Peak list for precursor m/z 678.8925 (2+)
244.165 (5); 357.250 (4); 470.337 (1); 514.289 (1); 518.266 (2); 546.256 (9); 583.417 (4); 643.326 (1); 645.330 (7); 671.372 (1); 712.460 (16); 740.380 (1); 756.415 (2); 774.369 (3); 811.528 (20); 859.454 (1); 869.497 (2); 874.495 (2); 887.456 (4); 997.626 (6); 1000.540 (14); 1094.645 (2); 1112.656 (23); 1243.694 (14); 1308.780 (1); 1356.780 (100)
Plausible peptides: {"LMDK[Carboxymethyl]VELLLPK": 0.75}
Observed mass: 1355.770 Da
Matched peaks: 244.165 [y2], 357.250 [y3], 470.337 [y4], 518.266 [a4], 546.256 [b4], 583.417 [y5], 645.330 [b5], 712.460 [y6], 774.369 [b6], 811.528 [y7], 859.454 [a7], 887.456 [b7], 997.626 [y8], 1000.540 [b8], 1094.645 [y9-18], 1112.656 [y9], 1243.694 [y10], 1356.780 [prec]

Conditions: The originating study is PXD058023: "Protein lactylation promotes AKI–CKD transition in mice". Source species: Mus musculus. Conditions of this sample: material: kidney. Peptides were produced with trypsin as the protease. Instrument = timsTOF Pro. The software merged each recognised isotope cluster into one peak at charge 1.